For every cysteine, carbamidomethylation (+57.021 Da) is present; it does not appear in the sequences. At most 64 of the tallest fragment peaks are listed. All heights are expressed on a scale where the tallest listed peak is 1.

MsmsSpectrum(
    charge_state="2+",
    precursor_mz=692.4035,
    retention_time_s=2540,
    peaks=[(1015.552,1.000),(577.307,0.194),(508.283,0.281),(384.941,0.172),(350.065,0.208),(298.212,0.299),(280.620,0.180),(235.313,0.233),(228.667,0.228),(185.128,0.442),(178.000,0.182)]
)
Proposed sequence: IALAPVQQTPAFK
Assignment confidence: very likely
Runners-up: none found
Elemental formula: C65H106N16O17; Cleavages seen: 3 of 12; Peptide ends: one end was not made by the enzyme; Stretches of unproven order: I1-A2, P5-K13
Annotation: y9 at 1015.552 | y9^2 at 508.283 | b2 +IA at 185.128 | b3 +L at 298.212

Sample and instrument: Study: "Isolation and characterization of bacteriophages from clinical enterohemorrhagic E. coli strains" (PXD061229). Sample conditions: organism: Escherichia phage; strain: phi296; material: CsCl-purified phage particles; shiga toxin gene: absent. Protein digestion was performed with trypsin. Instrument: Orbitrap Fusion Lumos (fragmentation by HCD).